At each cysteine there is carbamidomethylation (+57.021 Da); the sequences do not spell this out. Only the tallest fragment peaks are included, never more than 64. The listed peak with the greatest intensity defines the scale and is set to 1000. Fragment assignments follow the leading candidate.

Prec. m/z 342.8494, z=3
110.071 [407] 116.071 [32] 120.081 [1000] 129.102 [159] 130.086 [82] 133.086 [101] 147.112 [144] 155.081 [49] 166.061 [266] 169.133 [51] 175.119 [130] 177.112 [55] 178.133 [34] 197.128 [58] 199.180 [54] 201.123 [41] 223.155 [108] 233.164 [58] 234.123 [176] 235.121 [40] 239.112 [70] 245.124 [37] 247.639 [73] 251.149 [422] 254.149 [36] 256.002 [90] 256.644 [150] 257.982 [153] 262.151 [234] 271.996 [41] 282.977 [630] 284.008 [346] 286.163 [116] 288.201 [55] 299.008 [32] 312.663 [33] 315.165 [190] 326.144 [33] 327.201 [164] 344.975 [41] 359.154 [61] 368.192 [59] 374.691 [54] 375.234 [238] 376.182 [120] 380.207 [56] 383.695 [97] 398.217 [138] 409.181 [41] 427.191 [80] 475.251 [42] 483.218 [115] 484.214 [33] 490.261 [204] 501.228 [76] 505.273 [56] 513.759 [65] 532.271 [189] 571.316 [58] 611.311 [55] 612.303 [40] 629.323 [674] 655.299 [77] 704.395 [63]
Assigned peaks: y1 at 147.112 | y3 at 376.182 | y4 at 475.251 | y5 at 532.271 | y6 at 629.323 | y6++ at 315.165 | y7++ at 383.695 | b3 at 398.217 | y1-H2O at 129.102 | y1-NH3 at 130.086 | y3-NH3 at 359.154 | y6-H2O at 611.311 | b3-H2O at 380.207 | b7-NH3++ at 374.691 | a2 at 233.164 | int PGV at 254.149 | int PGVN at 368.192 | int PGVND at 483.218 | H immonium at 110.071 | F immonium at 120.081
Proposed sequence: FIHPGVNDK [confident, 99%]
Modifications: none
Theoretical neutral mass: 1025.5294 Da
Mass error: -3.0 ppm
Cleavages seen: 6 of 8
Taxon: Homo sapiens
Residues the ladder does not order: F1-I2, N7-D8

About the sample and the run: The biological material was derived from Homo sapiens. Digest: trypsin. MS/MS fragmentation: HCD.